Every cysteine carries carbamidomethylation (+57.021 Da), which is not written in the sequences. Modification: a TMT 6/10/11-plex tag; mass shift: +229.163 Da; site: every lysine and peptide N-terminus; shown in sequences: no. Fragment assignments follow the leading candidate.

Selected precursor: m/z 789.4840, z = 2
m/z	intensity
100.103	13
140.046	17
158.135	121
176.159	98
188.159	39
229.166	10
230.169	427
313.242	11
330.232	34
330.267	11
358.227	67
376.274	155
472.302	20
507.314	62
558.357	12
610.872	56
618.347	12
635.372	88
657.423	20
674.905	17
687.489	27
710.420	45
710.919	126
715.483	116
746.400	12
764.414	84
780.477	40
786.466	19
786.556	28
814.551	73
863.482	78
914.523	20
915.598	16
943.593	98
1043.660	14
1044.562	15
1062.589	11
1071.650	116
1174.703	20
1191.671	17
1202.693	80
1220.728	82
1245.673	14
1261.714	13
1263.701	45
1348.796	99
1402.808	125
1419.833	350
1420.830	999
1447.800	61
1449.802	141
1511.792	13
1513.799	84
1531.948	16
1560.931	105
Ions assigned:
376.274  y1
507.314  y2
635.372  y3
764.414  y4
863.482  y5
1220.728  y6
610.872  y6++
358.227  b1
715.483  b2
814.551  b3
943.593  b4
472.302  b4++
1071.650  b5
1202.693  b6
618.347  y3-NH3
746.400  y4-H2O
330.232  a1
687.489  a2
786.556  a3
915.598  a4
1043.660  a5
1174.703  a6
780.477  p-H2O++
230.169  tag ion
Plausible peptides:
- QKVEQMK	high, 99%
PTMs: only the fixed ones | Monoisotopic mass: 1576.9579 Da | Precursor error: -2.8 ppm

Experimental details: This one is from Nematostella vectensis. Experimental condition: material: decellularized mesoglea (extracellular matrix). Protease: trypsin. Tandem mass spectra were obtained on Q Exactive.